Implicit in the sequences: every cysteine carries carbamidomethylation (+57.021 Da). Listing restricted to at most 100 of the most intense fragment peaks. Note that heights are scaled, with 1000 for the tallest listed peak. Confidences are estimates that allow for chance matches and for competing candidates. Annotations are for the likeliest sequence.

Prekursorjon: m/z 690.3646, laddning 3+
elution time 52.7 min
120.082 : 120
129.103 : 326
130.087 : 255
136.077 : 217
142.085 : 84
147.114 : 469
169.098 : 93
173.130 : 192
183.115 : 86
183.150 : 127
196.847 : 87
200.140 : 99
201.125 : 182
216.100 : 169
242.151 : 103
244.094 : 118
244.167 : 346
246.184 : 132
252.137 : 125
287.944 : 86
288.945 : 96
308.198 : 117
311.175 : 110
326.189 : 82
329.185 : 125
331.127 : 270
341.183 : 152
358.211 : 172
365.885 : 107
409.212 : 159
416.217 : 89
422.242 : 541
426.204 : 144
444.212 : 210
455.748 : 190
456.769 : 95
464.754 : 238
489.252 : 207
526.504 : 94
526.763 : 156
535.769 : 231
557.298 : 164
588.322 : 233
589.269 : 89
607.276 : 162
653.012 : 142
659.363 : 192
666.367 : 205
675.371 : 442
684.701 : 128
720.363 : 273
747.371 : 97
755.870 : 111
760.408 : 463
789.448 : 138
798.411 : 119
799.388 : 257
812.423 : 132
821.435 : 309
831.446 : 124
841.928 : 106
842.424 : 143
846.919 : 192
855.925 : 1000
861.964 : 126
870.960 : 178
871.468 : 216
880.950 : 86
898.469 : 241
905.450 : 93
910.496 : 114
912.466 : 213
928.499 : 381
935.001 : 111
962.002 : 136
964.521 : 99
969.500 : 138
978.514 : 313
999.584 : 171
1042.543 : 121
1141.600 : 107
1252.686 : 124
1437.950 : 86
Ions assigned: 147.114 is y1+; 244.167 is y2+; 358.211 is y3+; 489.252 is y4+; 588.322 is y5+; 659.363 is y6+; 760.408 is y7+; 831.446 is y8+; 928.499 is y9+; 464.754 is y9++; 1042.543 is y10+; 1252.686 is y12+; 675.371 is y13++; 978.514 is y19++; 201.125 is b2+; 444.212 is b5+; 557.298 is b6+; 720.363 is b7+; 1141.600 is b11+; 129.103 is y1-H2O+; 130.087 is y1-NH3+; 341.183 is y3-NH3+; 910.496 is y9-H2O+; 455.748 is y9-H2O++; 666.367 is y13-H2O++; 969.500 is y19-H2O++; 183.115 is b2-H2O+; 426.204 is b5-H2O+; 173.130 is a2+; 416.217 is a5+; 169.098 is internal PA; 242.151 is internal GAI; 244.094 is internal DGA; 308.198 is internal PPL; 331.127 is internal SDGA; 422.242 is internal PPLN; 136.077 is imm Y
ID: ISDGAIYPPLNPATAVMNPK [0.99]
Chemical formula: C93H149N23O28S
Monoisotopic mass: 2068.0663 Da
Mass error: +2.7 ppm
Explained intensity: 53%
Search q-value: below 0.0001
Source protein: Sequestosome-1-like isoform X1 (LOC113496361, A0A7E5VT66)
Stretches of unproven order: D3-A5, P9-L10

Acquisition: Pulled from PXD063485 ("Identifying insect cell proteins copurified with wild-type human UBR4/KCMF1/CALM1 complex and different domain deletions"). organism=Trichoplusia ni. Sample conditions: strain: High Five cells; material: purified recombinant human UBR4/KCMF1/CALM1 complex with copurified insect proteins; extract: HisTrap affinity and size-exclusion purification. Proteolytic enzyme: trypsin. Acquired on Orbitrap Exploris 480 with HCD.